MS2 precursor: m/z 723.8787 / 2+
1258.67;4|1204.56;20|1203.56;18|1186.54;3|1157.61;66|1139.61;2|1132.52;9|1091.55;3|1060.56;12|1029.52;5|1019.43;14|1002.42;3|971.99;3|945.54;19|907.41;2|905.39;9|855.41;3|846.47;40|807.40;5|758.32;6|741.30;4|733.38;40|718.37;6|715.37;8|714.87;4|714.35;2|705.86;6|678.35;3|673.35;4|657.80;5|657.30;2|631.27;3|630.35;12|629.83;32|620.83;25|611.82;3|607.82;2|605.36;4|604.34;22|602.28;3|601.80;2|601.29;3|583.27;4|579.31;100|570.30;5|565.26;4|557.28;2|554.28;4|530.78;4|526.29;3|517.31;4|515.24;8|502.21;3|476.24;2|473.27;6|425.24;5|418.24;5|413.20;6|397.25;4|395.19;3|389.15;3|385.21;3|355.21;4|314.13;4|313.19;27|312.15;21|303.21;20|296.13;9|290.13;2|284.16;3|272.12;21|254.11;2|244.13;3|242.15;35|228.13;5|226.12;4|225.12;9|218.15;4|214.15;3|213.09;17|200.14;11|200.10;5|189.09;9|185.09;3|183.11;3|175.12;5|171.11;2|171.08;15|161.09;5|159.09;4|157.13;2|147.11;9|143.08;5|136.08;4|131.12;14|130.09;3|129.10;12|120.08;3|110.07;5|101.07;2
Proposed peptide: TSTPDVIESVDRK (0.99)
Modified residues: none | Elemental formula: C60H103N17O24 | Monoisotopic mass: 1445.7362 Da | Precursor error: +4.6 ppm | Intensity explained: 61% | Backbone bonds with an ion: 12 of 12 | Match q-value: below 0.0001 | From protein: Thioredoxin domain-containing protein (100118209, A0A7M7H2L4) | Position in protein: 939-951 | Organism: Nasonia vitripennis | Neutral mass: 1445.743 Da | Stretches of unproven order: none
Fragment annotation: 129.10 = y1-H2O+, 130.09 = y1-NH3+, 147.11 = y1+, 161.09 = a2+, 171.08 = b2-H2O+, 185.09 = internal PD-CO, 189.09 = b2+, 213.09 = internal PD, 272.12 = b3-H2O+, 290.13 = b3+, 296.13 = internal TPD-H2O, 303.21 = y2+, 312.15 = internal PDV, 314.13 = internal TPD, 413.20 = internal TPDV, 418.24 = y3+, 425.24 = internal PDVI, 473.27 = y8++, 502.21 = b5+, 517.31 = y4+, 530.78 = y9++, 554.28 = internal PDVIE, 570.30 = y10-H2O++, 579.31 = y10++, 583.27 = b6-H2O+, 601.29 = b6+, 604.34 = y5+, 620.83 = y11-H2O++, 629.83 = y11++, 673.35 = y12++, 714.87 = parent-H2O++, 715.37 = parent-NH3++, 733.38 = y6+, 846.47 = y7+, 945.54 = y8+, 1060.56 = y9+, 1139.61 = y10-H2O+, 1157.61 = y10+
Probable co-eluting peptide: IQALNFQDC(+57.02)HAK/2 at m/z 722.85, with 218.15 = y2+, 242.15 = b2+, 313.19 = b3+, 355.21 = y3+, 515.24 = y4+, 758.32 = y6+, 905.39 = y7+, 1019.43 = y8+, 1132.52 = y9+, 1203.56 = y10+

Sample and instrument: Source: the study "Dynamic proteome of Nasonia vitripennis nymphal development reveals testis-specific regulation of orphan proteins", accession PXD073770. The biological source of the sample is Nasonia vitripennis. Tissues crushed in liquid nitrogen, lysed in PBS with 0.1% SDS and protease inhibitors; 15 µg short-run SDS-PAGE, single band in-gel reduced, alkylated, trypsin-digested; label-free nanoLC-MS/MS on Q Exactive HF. The protease used was trypsin. Spectrometer: Q Exactive HF.